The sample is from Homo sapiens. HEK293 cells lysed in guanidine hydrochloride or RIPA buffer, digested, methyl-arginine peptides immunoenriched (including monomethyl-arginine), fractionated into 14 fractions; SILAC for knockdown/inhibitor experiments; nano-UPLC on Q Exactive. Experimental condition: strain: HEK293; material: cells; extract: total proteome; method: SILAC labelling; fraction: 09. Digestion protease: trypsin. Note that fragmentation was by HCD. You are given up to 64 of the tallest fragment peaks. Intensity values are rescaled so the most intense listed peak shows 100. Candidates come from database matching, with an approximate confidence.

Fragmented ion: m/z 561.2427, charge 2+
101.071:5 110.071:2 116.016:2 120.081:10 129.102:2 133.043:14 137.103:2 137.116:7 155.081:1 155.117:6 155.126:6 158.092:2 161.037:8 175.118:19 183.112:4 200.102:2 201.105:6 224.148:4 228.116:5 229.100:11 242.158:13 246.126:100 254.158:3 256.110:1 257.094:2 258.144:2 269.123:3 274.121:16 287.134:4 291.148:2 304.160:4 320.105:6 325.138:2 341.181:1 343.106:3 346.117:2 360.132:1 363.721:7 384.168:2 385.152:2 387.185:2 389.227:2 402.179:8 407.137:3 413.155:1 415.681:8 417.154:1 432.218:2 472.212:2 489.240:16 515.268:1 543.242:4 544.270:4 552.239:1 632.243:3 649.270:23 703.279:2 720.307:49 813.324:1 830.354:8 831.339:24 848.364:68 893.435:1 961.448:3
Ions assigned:
mz,ion
175.12,y1 +R
304.16,y2 +E
432.22,y3 +Q
489.24,y4 +G
649.27,y5 +C(+57.02)
325.14,y5(2+)
720.31,y6 +A
848.36,y7 +Q
961.45,y8 +L
274.12,b2 +C(+57.02)L
402.18,b3 +Q
158.09,y1-NH3
287.13,y2-NH3
472.21,y4-NH3
632.24,y5-NH3
703.28,y6-NH3
830.35,y7-H2O
831.34,y7-NH3
415.68,y7-H2O(2+)
256.11,b2-H2O
384.17,b3-H2O
385.15,b3-NH3
133.04,a1
246.13,a2
552.24,p-H2O(2+)
200.10,int(QA)
346.12,int(C(+57.02)GQ)
360.13,int(QAC(+57.02))
417.15,int(QAC(+57.02)G)
101.07,imm(Q)
Top hit: C(+57.02)LQAC(+57.02)GQER
Probability: 0.50
Could also be: C(+57.02)IQAC(+57.02)GQER [0.50]
The sequence fits with Ile and with Leu.